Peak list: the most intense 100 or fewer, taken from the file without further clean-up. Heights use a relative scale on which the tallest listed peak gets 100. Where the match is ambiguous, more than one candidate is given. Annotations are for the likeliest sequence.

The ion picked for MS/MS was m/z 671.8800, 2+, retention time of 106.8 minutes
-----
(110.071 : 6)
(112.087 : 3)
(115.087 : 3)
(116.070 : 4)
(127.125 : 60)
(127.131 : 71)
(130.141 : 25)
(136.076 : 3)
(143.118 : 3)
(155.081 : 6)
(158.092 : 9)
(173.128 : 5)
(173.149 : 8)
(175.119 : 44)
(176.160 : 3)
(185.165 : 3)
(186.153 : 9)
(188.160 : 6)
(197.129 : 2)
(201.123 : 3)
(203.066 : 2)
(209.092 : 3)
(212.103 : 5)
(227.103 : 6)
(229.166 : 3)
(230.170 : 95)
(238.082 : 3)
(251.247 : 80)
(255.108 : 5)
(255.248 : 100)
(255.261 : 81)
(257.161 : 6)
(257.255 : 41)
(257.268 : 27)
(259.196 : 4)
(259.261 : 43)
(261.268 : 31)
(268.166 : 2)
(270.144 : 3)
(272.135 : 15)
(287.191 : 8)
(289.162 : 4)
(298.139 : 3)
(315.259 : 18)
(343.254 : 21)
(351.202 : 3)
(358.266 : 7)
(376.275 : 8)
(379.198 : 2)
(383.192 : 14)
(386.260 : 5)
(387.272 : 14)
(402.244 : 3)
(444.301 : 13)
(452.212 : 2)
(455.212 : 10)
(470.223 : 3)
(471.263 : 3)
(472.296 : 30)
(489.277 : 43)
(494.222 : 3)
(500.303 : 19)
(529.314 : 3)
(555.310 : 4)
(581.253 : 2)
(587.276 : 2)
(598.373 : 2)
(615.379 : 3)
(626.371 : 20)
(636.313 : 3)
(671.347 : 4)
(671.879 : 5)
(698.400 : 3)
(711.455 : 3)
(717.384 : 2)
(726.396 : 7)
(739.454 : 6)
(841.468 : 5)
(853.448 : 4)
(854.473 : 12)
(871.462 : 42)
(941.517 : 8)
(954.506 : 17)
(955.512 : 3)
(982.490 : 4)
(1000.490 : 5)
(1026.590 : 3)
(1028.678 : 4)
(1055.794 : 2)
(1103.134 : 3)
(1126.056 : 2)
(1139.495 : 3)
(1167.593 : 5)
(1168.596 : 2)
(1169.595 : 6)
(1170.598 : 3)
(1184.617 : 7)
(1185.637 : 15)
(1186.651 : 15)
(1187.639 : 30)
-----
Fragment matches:
ion	m/z
y1 +R	175.119
y2 +N	289.162
y3 +L	402.244
y4 +S	489.277
y6 +LD	717.384
y8 +PG	871.462
b1 +(+229.16)-L	343.254
b2 +E	472.296
b4 +PG	626.371
b5 +L	739.454
b6 +D	854.473
b7 +S	941.517
y1-NH3	158.092
y2-NH3	272.135
y4-H2O	471.263
y5-NH3	587.276
y7-NH3(2+)	379.198
y8-H2O	853.448
y9-H2O	982.490
a1	315.259
a2	444.301
a4	598.373
a5	711.455
parent(2+)	671.879
int(PGL)	268.166
int(PGLD)	383.192
int(PGLDS)	470.223
imm. R-NH3	112.087
intact tag	230.170
tag reporter	127.125
tag reporter	127.131
tag reporter	130.141
Best match: (+229.16)-LEPGLDSLNR - confident, 99%
PTMs: a TMT 6/10/11-plex tag on the N-terminus
Calculated mass: 1341.7455 Da
Mass error: -0.1 ppm
Explained intensity: 44%
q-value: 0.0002
Order taken from the database: P3-G4

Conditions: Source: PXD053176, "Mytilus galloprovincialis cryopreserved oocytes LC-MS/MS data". Sample from Mytilus galloprovincialis. Conditions of this sample: material: oocytes; multiplexed conditions: seawater control, DMSO 1.5 M, ethylene glycol 1.5 M, each cryoprotectant with flash freezing or monitored slow freezing; fraction: 3. Digestion enzyme: trypsin. These spectra were measured on LTQ Orbitrap Elite.